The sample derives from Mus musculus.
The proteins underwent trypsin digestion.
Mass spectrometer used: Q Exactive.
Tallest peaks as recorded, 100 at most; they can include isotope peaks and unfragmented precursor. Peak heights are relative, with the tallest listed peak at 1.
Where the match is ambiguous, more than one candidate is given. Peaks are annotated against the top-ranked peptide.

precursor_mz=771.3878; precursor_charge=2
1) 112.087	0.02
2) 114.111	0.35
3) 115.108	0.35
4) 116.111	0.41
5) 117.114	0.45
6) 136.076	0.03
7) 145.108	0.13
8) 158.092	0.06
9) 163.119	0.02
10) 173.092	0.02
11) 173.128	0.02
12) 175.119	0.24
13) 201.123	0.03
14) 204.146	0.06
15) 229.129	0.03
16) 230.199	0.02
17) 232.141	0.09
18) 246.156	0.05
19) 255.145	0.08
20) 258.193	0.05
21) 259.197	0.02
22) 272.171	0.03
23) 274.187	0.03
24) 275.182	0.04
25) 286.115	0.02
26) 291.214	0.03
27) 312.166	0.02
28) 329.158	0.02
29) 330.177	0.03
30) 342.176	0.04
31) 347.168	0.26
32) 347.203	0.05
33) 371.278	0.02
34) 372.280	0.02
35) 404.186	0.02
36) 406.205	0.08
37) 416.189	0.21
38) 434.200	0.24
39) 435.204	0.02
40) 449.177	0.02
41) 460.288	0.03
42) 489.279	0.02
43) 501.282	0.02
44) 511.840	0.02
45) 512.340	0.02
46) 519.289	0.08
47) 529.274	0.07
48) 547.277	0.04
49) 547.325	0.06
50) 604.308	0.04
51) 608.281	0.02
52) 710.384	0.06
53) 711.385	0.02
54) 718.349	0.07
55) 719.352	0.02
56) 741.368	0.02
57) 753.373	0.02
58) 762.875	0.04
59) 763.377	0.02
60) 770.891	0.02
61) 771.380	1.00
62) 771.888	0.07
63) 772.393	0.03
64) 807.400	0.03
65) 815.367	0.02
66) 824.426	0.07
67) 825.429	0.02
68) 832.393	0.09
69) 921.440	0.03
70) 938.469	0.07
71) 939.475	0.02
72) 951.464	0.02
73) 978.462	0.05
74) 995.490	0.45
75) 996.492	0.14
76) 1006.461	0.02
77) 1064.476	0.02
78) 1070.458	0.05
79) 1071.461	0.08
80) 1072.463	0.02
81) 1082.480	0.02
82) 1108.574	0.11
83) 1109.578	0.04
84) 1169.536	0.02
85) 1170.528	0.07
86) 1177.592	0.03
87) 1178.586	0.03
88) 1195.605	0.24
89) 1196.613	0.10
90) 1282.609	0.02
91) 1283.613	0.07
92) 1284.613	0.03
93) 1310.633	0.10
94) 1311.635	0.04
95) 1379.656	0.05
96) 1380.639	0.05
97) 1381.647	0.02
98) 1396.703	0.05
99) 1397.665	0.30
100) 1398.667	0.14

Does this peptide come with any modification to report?
Yes; an iTRAQ 4-plex tag on the N-terminus.

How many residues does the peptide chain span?
It contains 13 residues.

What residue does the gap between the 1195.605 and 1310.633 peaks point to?
The distance between the peaks is 115.028, which fits the residue mass of aspartate (D), 115.027.

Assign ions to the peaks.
{"112.087": "imm R-NH3", "114.111": "reporter ion", "115.108": "reporter ion", "116.111": "reporter ion", "117.114": "reporter ion", "136.076": "imm Y", "145.108": "tag ion", "158.092": "y1-NH3", "173.092": "int(TA)", "173.128": "int(SI-CO)", "175.119": "y1", "201.123": "int(SI)", "204.146": "a1", "229.129": "y2-NH3", "232.141": "b1", "246.156": "y2", "286.115": "int(GNN)", "329.158": "b2-H2O", "330.177": "y3-NH3", "347.168": "b2", "347.203": "y3", "406.205": "a3", "416.189": "b3-H2O", "434.200": "b3", "435.204": "b3 isotope", "449.177": "int(GNNY)", "460.288": "y4", "529.274": "b4-H2O", "547.325": "y5", "604.308": "b5", "710.384": "y6", "711.385": "y6 isotope", "718.349": "b6", "719.352": "b6 isotope", "762.875": "precursor-NH3++", "763.377": "precursor-NH3++ isotope", "807.400": "y7-NH3", "815.367": "b7-NH3", "824.426": "y7", "825.429": "y7 isotope", "832.393": "b7", "921.440": "y8-NH3", "938.469": "y8", "939.475": "y8 isotope", "978.462": "y9-NH3", "995.490": "y9", "996.492": "y9 isotope", "1064.476": "b9-H2O", "1082.480": "b9", "1108.574": "y10", "1109.578": "y10 isotope", "1177.592": "y11-H2O", "1178.586": "y11-NH3", "1195.605": "y11", "1196.613": "y11 isotope", "1310.633": "y12", "1311.635": "y12 isotope"}

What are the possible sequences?
(itraq4)-SDSIGNNYSLTAR (confidence 0.99)

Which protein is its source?
Dynein axonemal heavy chain 3 (Dnah3, Q8BW94), residues 78 to 90.